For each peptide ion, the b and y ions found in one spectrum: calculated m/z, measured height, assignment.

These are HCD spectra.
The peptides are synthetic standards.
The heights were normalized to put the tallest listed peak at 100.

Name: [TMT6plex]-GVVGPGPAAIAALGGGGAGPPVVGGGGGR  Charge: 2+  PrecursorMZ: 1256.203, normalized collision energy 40
175.119 / 7 y1,
287.192 / 51 b1,
289.162 / 2 y3,
346.183 / 5 y4,
386.260 / 100 b2,
403.205 / 7 y5,
460.226 / 24 y6,
485.328 / 65 b3,
542.350 / 48 b4,
559.295 / 15 y7,
639.403 / 4 b5,
658.363 / 2 y8,
696.424 / 25 b6,
755.416 / 6 y9,
852.469 / 24 y10,
864.514 / 23 b8,
909.490 / 20 y11,
935.551 / 31 b9,
980.527 / 7 y12,
1037.549 / 7 y13,
1048.635 / 17 b10,
1094.570 / 8 y14,
1119.672 / 16 b11,
1151.592 / 12 y15,
1190.709 / 12 b12,
1208.613 / 40 y16,
1303.794 / 5 b13,
1321.697 / 23 y17,
1360.815 / 2 b14,
1392.734 / 24 y18,
1463.771 / 45 y19,
1474.858 / 2 b16,
1531.879 / 2 b17,
1576.855 / 19 y20,
1602.917 / 2 b18,
1647.893 / 14 y21,
1659.938 / 3 b19,
1718.930 / 5 y22,
1815.982 / 13 y23,
1873.004 / 8 y24,
1970.057 / 15 y25

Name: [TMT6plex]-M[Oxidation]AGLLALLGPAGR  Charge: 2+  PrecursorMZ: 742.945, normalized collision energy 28
175.119 / 21 y1,
377.206 / 74 b1,
400.230 / 20 y4,
448.243 / 25 b2,
457.252 / 70 y5,
570.336 / 22 y6,
618.348 / 30 b4,
683.420 / 31 y7,
731.432 / 30 b5,
754.457 / 48 y8,
802.469 / 40 b6,
867.541 / 48 y9,
915.553 / 40 b7,
1028.638 / 66 b8,
1037.647 / 51 y11,
1085.659 / 23 b9,
1108.684 / 100 y12

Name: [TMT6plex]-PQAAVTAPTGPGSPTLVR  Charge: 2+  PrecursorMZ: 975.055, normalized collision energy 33
175.119 / 39 y1,
274.187 / 4 y2,
327.223 / 2 b1,
387.271 / 5 y3,
455.282 / 58 b2,
526.319 / 62 b3,
585.372 / 18 y5,
597.356 / 97 b4,
696.424 / 100 b5,
797.472 / 68 b6,
826.478 / 12 y8,
868.509 / 95 b7,
883.500 / 16 y9,
965.562 / 4 b8,
984.547 / 7 y10,
1066.609 / 11 b9,
1081.600 / 87 y11,
1123.631 / 13 b10,
1152.637 / 33 y12,
1253.685 / 55 y13,
1352.753 / 25 y14,
1364.737 / 7 b13,
1423.790 / 21 y15,
1494.828 / 11 y16

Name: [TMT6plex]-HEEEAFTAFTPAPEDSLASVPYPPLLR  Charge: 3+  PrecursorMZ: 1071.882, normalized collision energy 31
175.119 / 3 y1,
413.201 / 3 b5++,
486.735 / 3 b6++,
537.259 / 12 b7++,
572.777 / 15 b8++,
595.393 / 24 y5,
646.311 / 3 b9++,
696.835 / 12 b10++,
745.362 / 9 b11++,
754.357 / 3 b4,
825.394 / 6 b5,
827.446 / 12 y15++,
855.509 / 100 y7,
911.491 / 6 y17++,
954.577 / 12 y8,
972.462 / 9 b6,
1041.609 / 18 y9,
1073.510 / 9 b7,
1112.646 / 18 y10,
1130.534 / 3 b19++,
1144.547 / 15 b8,
1291.616 / 18 b9,
1392.663 / 24 b10,
1560.753 / 18 b12,
1653.885 / 12 y15,
1821.974 / 15 y17

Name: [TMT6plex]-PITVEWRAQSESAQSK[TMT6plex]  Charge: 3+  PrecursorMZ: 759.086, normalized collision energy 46
327.223 / 10 b1,
376.276 / 100 y1,
440.307 / 66 b2,
463.308 / 63 y2,
541.355 / 82 b3,
591.366 / 19 y3,
640.423 / 45 b4,
662.403 / 17 y4,
749.435 / 21 y5,
753.897 / 6 y11++,
769.466 / 77 b5,
878.478 / 7 y6,
955.545 / 7 b6,
965.510 / 11 y7,
1093.569 / 6 y8

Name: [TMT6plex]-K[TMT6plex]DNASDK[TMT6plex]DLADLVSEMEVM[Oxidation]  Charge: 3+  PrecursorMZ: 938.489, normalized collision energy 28
166.053 / 93 y1,
265.122 / 93 y2,
351.731 / 20 b2++,
394.164 / 10 y3,
525.205 / 13 y4,
545.301 / 20 b6++,
587.428 / 10 b1,
654.247 / 3 y5,
702.455 / 7 b2,
723.930 / 3 b7++,
741.279 / 10 y6,
781.443 / 37 b8++,
837.985 / 10 b9++,
873.504 / 20 b10++,
931.017 / 50 b11++,
987.559 / 30 b12++,
1037.093 / 63 b13++,
1080.609 / 10 b14++,
1089.594 / 7 b6,
1145.131 / 40 b15++,
1210.651 / 40 b16++,
1275.172 / 100 b17++,
1324.706 / 23 b18++

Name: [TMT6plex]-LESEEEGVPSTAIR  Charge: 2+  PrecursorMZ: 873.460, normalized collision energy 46
175.119 / 100 y1,
288.203 / 11 y2,
343.254 / 56 b1,
359.240 / 13 y3,
460.288 / 8 y4,
472.297 / 58 b2,
547.320 / 4 y5,
559.329 / 26 b3,
644.373 / 26 y6,
688.371 / 46 b4,
743.441 / 4 y7,
800.462 / 20 y8,
817.414 / 49 b5,
929.505 / 8 y9,
946.457 / 35 b6,
1003.478 / 61 b7,
1058.548 / 6 y10,
1102.547 / 7 b8,
1187.590 / 1 y11,
1274.622 / 5 y12,
1403.665 / 2 y13

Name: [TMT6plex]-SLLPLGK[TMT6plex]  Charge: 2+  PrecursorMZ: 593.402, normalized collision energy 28
317.202 / 11 b1,
322.221 / 2 y4++,
376.276 / 4 y1,
378.763 / 1 y5++,
430.286 / 25 b2,
433.297 / 7 y2,
543.370 / 87 b3,
546.381 / 3 y3,
640.423 / 2 b4,
643.434 / 100 y4,
753.507 / 4 b5,
756.518 / 12 y5,
869.602 / 5 y6

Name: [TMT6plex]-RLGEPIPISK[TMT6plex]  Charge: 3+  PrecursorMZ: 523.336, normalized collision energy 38
193.639 / 2 b1++,
278.692 / 4 b3++,
337.226 / 18 y4++,
343.213 / 38 b4++,
376.276 / 10 y1,
386.271 / 2 b1,
391.740 / 100 b5++,
448.282 / 32 b6++,
463.308 / 69 y2,
496.808 / 11 b7++,
553.350 / 3 b8++,
556.377 / 1 b3,
576.392 / 23 y3,
673.445 / 71 y4,
685.419 / 10 b4,
782.472 / 4 b5,
786.529 / 1 y5,
883.581 / 2 y6,
895.556 / 10 b6

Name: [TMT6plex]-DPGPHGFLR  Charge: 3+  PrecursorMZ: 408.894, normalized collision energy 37
175.119 / 17 y1,
288.203 / 3 y2,
315.180 / 26 y5++,
345.197 / 100 b1,
363.706 / 4 y6++,
367.195 / 2 b5++,
392.217 / 6 y7++,
395.706 / 2 b6++,
435.271 / 5 y3,
440.743 / 4 y8++,
442.250 / 8 b2,
492.293 / 58 y4,
499.271 / 68 b3,
596.324 / 2 b4,
629.352 / 29 y5,
726.405 / 7 y6,
783.426 / 14 y7